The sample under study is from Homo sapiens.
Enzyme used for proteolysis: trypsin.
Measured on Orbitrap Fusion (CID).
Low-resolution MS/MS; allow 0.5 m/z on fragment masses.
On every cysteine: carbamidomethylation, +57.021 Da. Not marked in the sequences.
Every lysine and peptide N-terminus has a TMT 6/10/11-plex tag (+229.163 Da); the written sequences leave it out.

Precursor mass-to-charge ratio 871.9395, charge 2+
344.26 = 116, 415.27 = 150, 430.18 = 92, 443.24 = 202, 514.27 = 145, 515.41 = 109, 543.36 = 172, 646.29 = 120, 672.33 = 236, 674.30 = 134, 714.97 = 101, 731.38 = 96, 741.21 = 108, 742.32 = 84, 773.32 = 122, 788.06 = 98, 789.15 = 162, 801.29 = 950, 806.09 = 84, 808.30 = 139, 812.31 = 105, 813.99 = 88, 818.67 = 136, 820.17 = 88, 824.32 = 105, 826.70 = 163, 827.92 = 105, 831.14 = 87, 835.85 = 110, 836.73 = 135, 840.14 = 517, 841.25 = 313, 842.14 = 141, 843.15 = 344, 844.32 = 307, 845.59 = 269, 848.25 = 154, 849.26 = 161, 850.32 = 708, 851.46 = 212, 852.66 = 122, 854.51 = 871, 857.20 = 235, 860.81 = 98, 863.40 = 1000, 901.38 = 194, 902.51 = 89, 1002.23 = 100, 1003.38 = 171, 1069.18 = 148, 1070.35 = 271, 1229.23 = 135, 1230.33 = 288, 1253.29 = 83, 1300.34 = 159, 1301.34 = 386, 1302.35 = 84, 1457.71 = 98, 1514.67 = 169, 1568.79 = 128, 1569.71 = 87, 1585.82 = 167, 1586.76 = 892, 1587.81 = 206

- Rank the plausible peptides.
  GGVACGGLTYSSTAGR [0.99]

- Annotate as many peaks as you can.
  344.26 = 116 [b(2)], 415.27 = 150 [a(3)], 430.18 = 92 [unknown], 443.24 = 202 [b(3)], 514.27 = 145 [b(4)], 515.41 = 109 [unknown], 543.36 = 172 [unknown], 646.29 = 120 [a(5)], 672.33 = 236 [unknown], 674.30 = 134 [b(5)], 714.97 = 101 [unknown], 731.38 = 96 [b(6)], 741.21 = 108 [y(7)], 742.32 = 84 [unknown], 773.32 = 122 [unknown], 788.06 = 98 [unknown], 789.15 = 162 [unknown], 801.29 = 950 [unknown], 806.09 = 84 [unknown], 808.30 = 139 [unknown], 812.31 = 105 [unknown], 813.99 = 88 [unknown], 818.67 = 136 [unknown], 820.17 = 88 [unknown], 824.32 = 105 [y(8)-H2O], 826.70 = 163 [unknown], 827.92 = 105 [unknown], 831.14 = 87 [unknown], 835.85 = 110 [unknown], 836.73 = 135 [unknown], 840.14 = 517 [unknown], 841.25 = 313 [unknown], 842.14 = 141 [unknown], 843.15 = 344 [unknown], 844.32 = 307 [unknown], 845.59 = 269 [unknown], 848.25 = 154 [unknown], 849.26 = 161 [unknown], 850.32 = 708 [unknown], 851.46 = 212 [unknown], 852.66 = 122 [unknown], 854.51 = 871 [unknown], 857.20 = 235 [unknown], 860.81 = 98 [unknown], 863.40 = 1000 [prec-H2O++], 901.38 = 194 [b(8)], 902.51 = 89 [b(8) iso1], 1002.23 = 100 [unknown], 1003.38 = 171 [unknown], 1069.18 = 148 [unknown], 1070.35 = 271 [unknown], 1229.23 = 135 [unknown], 1230.33 = 288 [unknown], 1253.29 = 83 [unknown], 1300.34 = 159 [unknown], 1301.34 = 386 [unknown], 1302.35 = 84 [unknown], 1457.71 = 98 [unknown], 1514.67 = 169 [unknown], 1568.79 = 128 [b(15)], 1569.71 = 87 [b(15) iso1], 1585.82 = 167 [unknown], 1586.76 = 892 [unknown], 1587.81 = 206 [unknown]

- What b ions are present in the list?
  b2, b3, b4, b5, b6, b8 and b15.

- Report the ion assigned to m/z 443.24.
  Assignment for m/z 443.24: b(3), i.e. the first 3 residues (GGV), charge 1+.